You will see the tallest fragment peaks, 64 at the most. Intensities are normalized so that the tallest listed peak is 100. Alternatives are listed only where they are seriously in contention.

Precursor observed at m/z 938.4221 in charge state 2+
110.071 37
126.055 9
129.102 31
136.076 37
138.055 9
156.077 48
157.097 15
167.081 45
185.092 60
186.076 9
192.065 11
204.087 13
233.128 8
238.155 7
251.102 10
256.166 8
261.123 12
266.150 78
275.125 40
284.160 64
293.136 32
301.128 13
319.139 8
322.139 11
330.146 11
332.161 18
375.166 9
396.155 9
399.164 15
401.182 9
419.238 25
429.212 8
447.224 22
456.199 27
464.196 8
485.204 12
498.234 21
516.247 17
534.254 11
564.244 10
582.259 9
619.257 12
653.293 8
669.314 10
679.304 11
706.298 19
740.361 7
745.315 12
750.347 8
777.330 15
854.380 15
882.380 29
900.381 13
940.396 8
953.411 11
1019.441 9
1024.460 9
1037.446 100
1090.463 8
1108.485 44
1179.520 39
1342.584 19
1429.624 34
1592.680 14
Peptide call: PSVYSYAAPYASYYHH (0.99)
Mods: none; Calculated monoisotopic mass: 1874.8264 Da; Share of listed intensity explained: 76%; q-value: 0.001; From protein: Cuticle protein 12.5-like (LOC103511709, A0A1S3D5E8); Species: Diaphorina citri; Observed mass: 1874.830 Da; Order taken from the database: P1-S2
Annotated peaks:
156.077 y1
293.136 y2
456.199 y3
619.257 y4
706.298 y5
777.330 y6
940.396 y7
1037.446 y8
1108.485 y9
1179.520 y10
1342.584 y11
1429.624 y12
1592.680 y13
185.092 b2
284.160 b3
447.224 b4
534.254 b5
275.125 y2-H2O
1019.441 y8-H2O
167.081 b2-H2O
266.150 b3-H2O
429.212 b4-H2O
516.247 b5-H2O
679.304 b6-H2O
750.347 b7-H2O
157.097 a2
256.166 a3
233.128 internal PY-CO
251.102 internal YS
261.123 internal PY
301.128 internal YH
322.139 internal SYA
332.161 internal APY
464.196 internal YYH
485.204 internal YSYA
582.259 internal PYASY
745.315 internal PYASYY
110.071 H immonium
136.076 Y immonium

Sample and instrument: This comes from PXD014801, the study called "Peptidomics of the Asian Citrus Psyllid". Sample source (organism): Diaphorina citri. The analysis was done without digesting the sample with a protease. Spectrometer: Orbitrap Fusion Lumos.